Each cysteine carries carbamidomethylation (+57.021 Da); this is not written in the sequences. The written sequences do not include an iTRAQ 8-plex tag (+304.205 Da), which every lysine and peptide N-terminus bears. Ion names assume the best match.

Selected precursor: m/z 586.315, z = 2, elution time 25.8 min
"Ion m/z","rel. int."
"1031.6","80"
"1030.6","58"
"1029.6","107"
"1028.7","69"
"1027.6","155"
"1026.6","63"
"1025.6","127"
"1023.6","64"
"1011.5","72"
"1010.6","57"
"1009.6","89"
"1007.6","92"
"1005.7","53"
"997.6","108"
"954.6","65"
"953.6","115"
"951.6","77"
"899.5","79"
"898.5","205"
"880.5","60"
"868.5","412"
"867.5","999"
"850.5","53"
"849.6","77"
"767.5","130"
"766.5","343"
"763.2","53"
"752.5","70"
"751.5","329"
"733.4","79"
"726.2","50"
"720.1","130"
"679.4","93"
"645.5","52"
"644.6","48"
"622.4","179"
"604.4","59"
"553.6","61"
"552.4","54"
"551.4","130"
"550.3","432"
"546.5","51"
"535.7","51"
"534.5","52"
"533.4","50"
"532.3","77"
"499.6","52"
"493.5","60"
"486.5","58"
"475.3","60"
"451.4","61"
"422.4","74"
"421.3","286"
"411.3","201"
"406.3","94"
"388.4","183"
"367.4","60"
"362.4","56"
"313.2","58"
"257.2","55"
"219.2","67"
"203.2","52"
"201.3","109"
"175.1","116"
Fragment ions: 175.1 -> y1 +R; 421.3 -> y3 +FV; 550.3 -> y4 +E; 679.4 -> y5 +E; 766.5 -> y6 +S; 406.3 -> b1 +T; 622.4 -> b3 +SE; 751.5 -> b4 +E; 898.5 -> b5 +F; 997.6 -> b6 +V; 257.2 -> y2-NH3; 532.3 -> y4-H2O; 475.3 -> b2-H2O; 604.4 -> b3-H2O; 733.4 -> b4-H2O; 880.5 -> b5-H2O; 422.4 -> y3 iso1; 551.4 -> y4 iso1; 752.5 -> b4 iso1; 767.5 -> y6 iso1; 899.5 -> b5 iso1
Candidate: TSEEFVR - 99%
Theoretical neutral mass: 1170.6188 Da | Explained intensity: 40% | Bond coverage: 6 of 6 | Neutral mass: 1170.615 Da | Order taken from the database: none

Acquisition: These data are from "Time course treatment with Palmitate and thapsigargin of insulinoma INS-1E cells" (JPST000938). Taxonomy: Rattus rattus. Sample conditions: material: INS-1E insulinoma cells; strain: INS-1E. The proteins underwent trypsin digestion. The peptide ions were fragmented by CID; the mass spectrometer was LTQ Orbitrap Velos. Low-resolution MS/MS; allow 0.5 m/z on fragment masses.